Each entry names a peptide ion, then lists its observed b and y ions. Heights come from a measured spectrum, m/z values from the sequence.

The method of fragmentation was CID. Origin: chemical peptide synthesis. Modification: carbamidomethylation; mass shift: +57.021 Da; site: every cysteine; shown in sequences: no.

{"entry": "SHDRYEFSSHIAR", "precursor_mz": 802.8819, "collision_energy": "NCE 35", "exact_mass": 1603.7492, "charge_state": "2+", "ms2": [[633.323, 100, "y10++"], [680.307, 53, "b11++"], [817.432, 31, "y7"], [788.332, 30, "b6"], [1109.465, 26, "b9"], [623.765, 20, "b10++"], [1430.645, 11, "b12"], [496.299, 10, "y4"], [946.474, 10, "y8"], [670.363, 8, "y6"], [715.826, 8, "b12++"], [690.836, 7, "y11++"], [759.366, 7, "y12++"], [583.331, 6, "y5"], [473.741, 5, "y8++"], [1246.524, 4, "b10"], [340.125, 3, "b3"], [359.240, 3, "y3"], [468.204, 3, "b7++"], [659.290, 3, "b5"], [935.401, 3, "b7"], [1022.433, 3, "b8"], [1359.608, 3, "b11"], [246.156, 2, "y2"], [555.272, 2, "y9++"], [511.720, 1, "b8++"]]}

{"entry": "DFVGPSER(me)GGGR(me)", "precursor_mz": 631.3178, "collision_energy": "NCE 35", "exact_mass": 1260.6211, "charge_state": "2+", "ms2": [[573.804, 100, "y11++"], [603.277, 5, "b6"], [450.736, 4, "y9++"], [263.103, 3, "b2"], [360.199, 3, "y4"], [500.270, 3, "y10++"], [422.225, 2, "y8++"], [530.316, 2, "y5"], [746.390, 2, "y7"], [1073.501, 2, "b11"]]}

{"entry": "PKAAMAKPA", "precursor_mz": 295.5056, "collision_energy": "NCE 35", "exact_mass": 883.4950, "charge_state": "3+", "ms2": [[226.155, 100, "b2"], [386.240, 44, "y4"], [187.108, 16, "y2"], [394.228, 10, "y8++"], [259.144, 8, "y5++"], [315.203, 7, "y3"], [250.138, 5, "b5++"], [398.231, 5, "b8++"], [349.705, 4, "b7++"], [184.618, 3, "b4++"], [193.624, 3, "y4++"], [368.229, 3, "b4"], [517.280, 3, "y5"], [294.662, 2, "y6++"], [499.270, 1, "b5"]]}

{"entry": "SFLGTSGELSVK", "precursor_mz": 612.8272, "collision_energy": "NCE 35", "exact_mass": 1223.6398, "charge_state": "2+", "ms2": [[877.463, 100, "y9"], [495.777, 62, "y10++"], [990.547, 53, "y10"], [632.361, 41, "y6"], [719.393, 41, "y7"], [235.108, 27, "b2"], [820.441, 23, "y8"], [348.192, 20, "b3"], [575.340, 20, "y5"], [333.213, 11, "y3"], [506.261, 9, "b5"], [593.293, 9, "b6"], [446.297, 8, "y4"], [892.441, 8, "b9"], [405.213, 6, "b4"], [1078.542, 6, "b11"], [979.473, 5, "b10"], [246.181, 3, "y2"], [569.311, 3, "y11++"], [779.357, 3, "b8"]]}

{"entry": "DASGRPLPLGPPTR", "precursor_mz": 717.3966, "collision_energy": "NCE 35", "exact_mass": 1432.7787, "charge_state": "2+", "ms2": [[659.883, 100, "y13++"], [947.567, 30, "y9"], [737.430, 9, "y7"], [487.226, 7, "b5"], [964.521, 7, "b10"], [697.363, 4, "b7"], [470.272, 3, "y4"], [527.294, 3, "y5"], [624.365, 3, "y12++"], [907.500, 3, "b9"], [1259.674, 2, "b13"], [580.849, 1, "y11++"], [850.515, 1, "y8"]]}

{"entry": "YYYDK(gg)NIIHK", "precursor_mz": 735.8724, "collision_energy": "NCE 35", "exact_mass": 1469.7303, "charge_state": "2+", "ms2": [[572.809, 100, "y8++"], [1144.611, 46, "y8"], [866.521, 44, "y6"], [981.548, 38, "y7"], [654.341, 35, "y9++"], [1187.573, 34, "b8"], [327.134, 31, "b2"], [624.383, 27, "y5"], [662.820, 23, "b9++"], [1324.632, 21, "b9"], [284.172, 20, "y2"], [605.224, 20, "b4"], [397.256, 19, "y3"], [1074.489, 19, "b7"], [847.362, 14, "b5"], [510.340, 11, "y4"], [433.764, 9, "y6++"], [491.277, 7, "y7++"], [961.405, 7, "b6"], [490.197, 5, "b3"], [1307.674, 2, "y9"]]}

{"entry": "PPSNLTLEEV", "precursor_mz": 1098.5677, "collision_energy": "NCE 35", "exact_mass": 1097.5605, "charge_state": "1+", "ms2": [[981.489, 100, "b9"], [852.446, 36, "b8"], [509.272, 21, "b5"], [723.404, 14, "b7"], [610.320, 13, "b6"], [396.188, 6, "b4"], [817.430, 6, "y7"], [1001.515, 6, "y9"], [489.255, 3, "y4"], [590.303, 2, "y5"], [703.387, 2, "y6"], [904.462, 2, "y8"]]}